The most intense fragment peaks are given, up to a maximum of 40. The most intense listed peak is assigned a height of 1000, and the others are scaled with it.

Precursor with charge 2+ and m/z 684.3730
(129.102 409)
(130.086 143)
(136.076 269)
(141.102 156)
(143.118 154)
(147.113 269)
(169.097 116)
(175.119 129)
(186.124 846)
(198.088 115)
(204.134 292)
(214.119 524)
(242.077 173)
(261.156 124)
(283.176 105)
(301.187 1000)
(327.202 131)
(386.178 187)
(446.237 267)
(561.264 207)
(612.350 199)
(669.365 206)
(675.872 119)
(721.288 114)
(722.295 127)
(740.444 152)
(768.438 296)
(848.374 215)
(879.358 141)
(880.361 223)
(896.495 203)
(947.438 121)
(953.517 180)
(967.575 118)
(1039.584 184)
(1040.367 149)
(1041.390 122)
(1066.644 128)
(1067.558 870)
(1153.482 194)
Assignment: RGD(+57.02)IIGVQGNPGK
Est. probability: 0.40
Close rivals: (+57.02)-RGDIIGVQGNPGK (0.30)
The peaks do not settle the modification site.
Observed mass: 1366.731 Da
Ions assigned (best match): 147.113 y1+; 204.134 y2+; 301.187 y3+; 386.178 b3+; 612.350 b5+; 669.365 b6+; 768.438 b7+; 896.495 b8+; 953.517 b9+; 1067.558 b10+; 129.102 y1-H2O+; 130.086 y1-NH3+; 186.124 y2-H2O+; 283.176 y3-H2O+; 740.444 a7+

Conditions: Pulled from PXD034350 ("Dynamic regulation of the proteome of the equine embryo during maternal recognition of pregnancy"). This one is from Equus caballus. The sample: material: embryo (conceptus). The digest was prepared with trypsin. The mass spectrometer used was Q Exactive HF, with HCD as the fragmentation method.